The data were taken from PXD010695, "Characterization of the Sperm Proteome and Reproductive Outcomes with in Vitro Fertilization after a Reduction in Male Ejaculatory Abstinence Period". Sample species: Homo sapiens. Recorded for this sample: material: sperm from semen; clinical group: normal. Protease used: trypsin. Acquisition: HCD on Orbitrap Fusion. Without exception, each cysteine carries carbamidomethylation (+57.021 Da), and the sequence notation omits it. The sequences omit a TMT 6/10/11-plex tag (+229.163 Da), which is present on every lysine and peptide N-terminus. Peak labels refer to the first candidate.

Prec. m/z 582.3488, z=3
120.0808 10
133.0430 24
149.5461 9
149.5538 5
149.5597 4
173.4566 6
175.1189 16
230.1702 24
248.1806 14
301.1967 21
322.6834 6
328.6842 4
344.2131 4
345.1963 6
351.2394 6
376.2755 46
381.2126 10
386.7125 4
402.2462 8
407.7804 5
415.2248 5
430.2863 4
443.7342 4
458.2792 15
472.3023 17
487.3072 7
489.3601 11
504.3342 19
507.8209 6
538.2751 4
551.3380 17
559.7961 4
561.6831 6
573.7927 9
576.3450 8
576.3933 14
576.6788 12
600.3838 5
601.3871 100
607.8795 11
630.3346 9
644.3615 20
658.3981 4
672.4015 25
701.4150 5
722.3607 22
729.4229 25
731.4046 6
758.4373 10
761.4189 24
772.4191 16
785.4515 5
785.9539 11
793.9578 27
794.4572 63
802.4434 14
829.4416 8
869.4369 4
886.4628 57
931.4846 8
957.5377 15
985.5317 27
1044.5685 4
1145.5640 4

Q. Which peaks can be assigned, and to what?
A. 175.1189: y(1); 402.2462: y(3); 731.4046: y(6); 802.4434: y(7); 931.4846: y(8); 1044.5685: y(9); 701.4150: y(10)(2+); 344.2131: b(1); 351.2394: b(2)(2+); 407.7804: b(3)(2+); 472.3023: b(4)(2+); 507.8209: b(5)(2+); 551.3380: b(6)(2+); 607.8795: b(7)(2+); 672.4015: b(8)(2+); 729.4229: b(9)(2+); 576.3450: precursor-H2O(3+); 576.6788: precursor-NH3(3+); 230.1702: tag ion

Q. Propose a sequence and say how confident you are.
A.
* NKLEASIENLR | firm